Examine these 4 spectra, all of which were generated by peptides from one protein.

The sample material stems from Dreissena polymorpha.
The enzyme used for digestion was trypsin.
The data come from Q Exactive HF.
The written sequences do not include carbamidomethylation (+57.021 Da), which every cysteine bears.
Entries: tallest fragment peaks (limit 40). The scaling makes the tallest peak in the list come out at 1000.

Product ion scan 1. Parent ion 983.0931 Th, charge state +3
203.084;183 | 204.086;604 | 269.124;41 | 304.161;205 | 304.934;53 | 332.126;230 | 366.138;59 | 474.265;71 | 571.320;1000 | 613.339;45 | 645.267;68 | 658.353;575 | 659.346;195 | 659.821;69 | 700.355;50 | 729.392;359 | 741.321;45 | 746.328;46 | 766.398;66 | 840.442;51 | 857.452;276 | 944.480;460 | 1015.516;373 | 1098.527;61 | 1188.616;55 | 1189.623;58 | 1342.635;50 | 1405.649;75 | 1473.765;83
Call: AMEAGGQTTFCLQM[Oxidation]ENM[Oxidation]ASQASPGIER
Posterior probability: 99%
Fragment ions: 304.161 y2 | 474.265 y4 | 571.320 y5 | 658.353 y6 | 729.392 y7 | 857.452 y8 | 944.480 y9 | 1015.516 y10 | 1405.649 y13 | 203.084 b2 | 332.126 b3 | 645.267 b7 | 746.328 b8

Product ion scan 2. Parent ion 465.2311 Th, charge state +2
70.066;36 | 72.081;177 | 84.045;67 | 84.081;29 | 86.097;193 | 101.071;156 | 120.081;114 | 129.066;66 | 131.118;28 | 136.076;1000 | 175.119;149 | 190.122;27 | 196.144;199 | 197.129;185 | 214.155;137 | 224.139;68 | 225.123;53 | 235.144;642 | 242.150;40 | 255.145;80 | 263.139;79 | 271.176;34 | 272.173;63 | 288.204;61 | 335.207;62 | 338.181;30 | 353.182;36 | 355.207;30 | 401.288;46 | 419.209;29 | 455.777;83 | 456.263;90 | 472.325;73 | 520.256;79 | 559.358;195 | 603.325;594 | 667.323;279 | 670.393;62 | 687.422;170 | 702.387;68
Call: YVFTM[Oxidation]PR
Posterior probability: 99%
Fragment ions: 175.119 y1 | 272.173 y2 | 419.209 y3 | 520.256 y4 | 667.323 y5 | 263.139 b2 | 255.145 y2-NH3 | 355.207 y3-CH4SO | 603.325 y5-CH4SO | 235.144 a2 | 70.066 immonium P | 72.081 immonium V | 120.081 immonium F | 136.076 immonium Y

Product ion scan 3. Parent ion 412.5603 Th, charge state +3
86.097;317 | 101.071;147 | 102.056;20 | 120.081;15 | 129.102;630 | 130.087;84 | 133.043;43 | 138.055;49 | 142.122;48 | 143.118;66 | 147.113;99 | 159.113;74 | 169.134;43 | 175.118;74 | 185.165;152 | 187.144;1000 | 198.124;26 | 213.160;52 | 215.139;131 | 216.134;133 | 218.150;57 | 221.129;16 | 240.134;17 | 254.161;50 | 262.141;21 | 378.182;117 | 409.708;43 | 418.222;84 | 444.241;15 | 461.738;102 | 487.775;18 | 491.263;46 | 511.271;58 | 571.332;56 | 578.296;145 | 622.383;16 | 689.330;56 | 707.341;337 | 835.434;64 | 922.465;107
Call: TLVSKESLCAK
Posterior probability: 99%
Fragment ions: 147.113 y1 | 218.150 y2 | 378.182 y3 | 491.263 y4 | 578.296 y5 | 707.341 y6 | 835.434 y7 | 418.222 y7 2+ | 922.465 y8 | 461.738 y8 2+ | 511.271 y9 2+ | 215.139 b2 | 129.102 y1-H2O | 130.087 y1-NH3 | 689.330 y6-H2O | 409.708 y7-NH3 2+ | 187.144 a2 | 185.165 int. LV-CO | 198.124 int. SK-H2O | 213.160 int. LV | 216.134 int. SK | 86.097 immonium L/I | 102.056 immonium E | 133.043 immonium C(cam)

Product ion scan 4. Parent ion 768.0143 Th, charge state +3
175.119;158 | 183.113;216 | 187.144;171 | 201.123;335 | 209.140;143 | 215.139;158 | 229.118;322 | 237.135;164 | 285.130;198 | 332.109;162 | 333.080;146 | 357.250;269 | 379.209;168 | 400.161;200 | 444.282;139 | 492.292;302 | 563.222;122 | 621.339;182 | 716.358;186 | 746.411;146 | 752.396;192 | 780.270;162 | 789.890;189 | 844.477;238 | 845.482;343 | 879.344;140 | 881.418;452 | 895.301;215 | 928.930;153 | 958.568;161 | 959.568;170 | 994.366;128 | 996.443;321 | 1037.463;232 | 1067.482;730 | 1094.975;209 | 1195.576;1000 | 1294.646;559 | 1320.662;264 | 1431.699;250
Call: IDGCYDFHVKADEMELGFR
Posterior probability: 99%
Fragment ions: 175.119 y1 | 379.209 y3 | 492.292 y4 | 621.339 y5 | 881.418 y7 | 996.443 y8 | 1067.482 y9 | 1195.576 y10 | 1294.646 y11 | 1431.699 y12 | 716.358 y12 2+ | 789.890 y13 2+ | 928.930 y15 2+ | 1037.463 y17 2+ | 1094.975 y18 2+ | 229.118 b2 | 201.123 a2 | 209.140 int. HV-CO | 237.135 int. HV | 400.161 int. DFH | 563.222 int. YDFH

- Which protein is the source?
  Alpha-2-macroglobulin (DPMN_107739, A0A9D4K7I7).